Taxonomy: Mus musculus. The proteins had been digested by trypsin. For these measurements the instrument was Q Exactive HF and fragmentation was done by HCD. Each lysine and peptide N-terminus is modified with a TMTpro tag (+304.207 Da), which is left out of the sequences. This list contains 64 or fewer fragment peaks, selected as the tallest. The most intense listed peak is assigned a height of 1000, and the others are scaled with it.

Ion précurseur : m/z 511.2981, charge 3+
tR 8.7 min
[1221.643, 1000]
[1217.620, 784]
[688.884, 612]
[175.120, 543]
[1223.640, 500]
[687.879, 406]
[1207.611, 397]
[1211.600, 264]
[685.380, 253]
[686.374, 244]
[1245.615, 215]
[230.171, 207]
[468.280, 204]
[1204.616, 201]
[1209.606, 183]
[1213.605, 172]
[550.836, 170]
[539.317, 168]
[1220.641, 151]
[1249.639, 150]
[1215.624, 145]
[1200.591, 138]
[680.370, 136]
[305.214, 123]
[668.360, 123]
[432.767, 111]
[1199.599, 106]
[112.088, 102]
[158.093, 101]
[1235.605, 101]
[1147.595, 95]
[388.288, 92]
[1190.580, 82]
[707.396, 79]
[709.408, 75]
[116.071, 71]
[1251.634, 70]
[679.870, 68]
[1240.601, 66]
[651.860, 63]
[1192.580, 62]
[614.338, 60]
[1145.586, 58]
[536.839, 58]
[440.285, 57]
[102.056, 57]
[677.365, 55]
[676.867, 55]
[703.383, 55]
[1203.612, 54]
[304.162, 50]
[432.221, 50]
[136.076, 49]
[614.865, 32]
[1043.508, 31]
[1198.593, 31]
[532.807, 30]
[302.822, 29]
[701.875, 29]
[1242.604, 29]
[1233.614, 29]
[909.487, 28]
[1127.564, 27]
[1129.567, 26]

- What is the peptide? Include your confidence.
  YAEKQER [99%]

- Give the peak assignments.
  102.056 immonium E; 112.088 immonium R-NH3; 136.076 immonium Y; 158.093 y1-NH3; 175.120 y1; 304.162 y2; 305.214 intact tag; 432.221 y3; 432.767 y4(2+); 440.285 a1; 468.280 b1; 532.807 y6(2+); 539.317 b2; 550.836 b4(2+); 614.865 b5(2+); 668.360 b3

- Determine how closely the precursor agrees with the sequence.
  By calculation the m/z is 511.2957, which means an error of +4.8 ppm.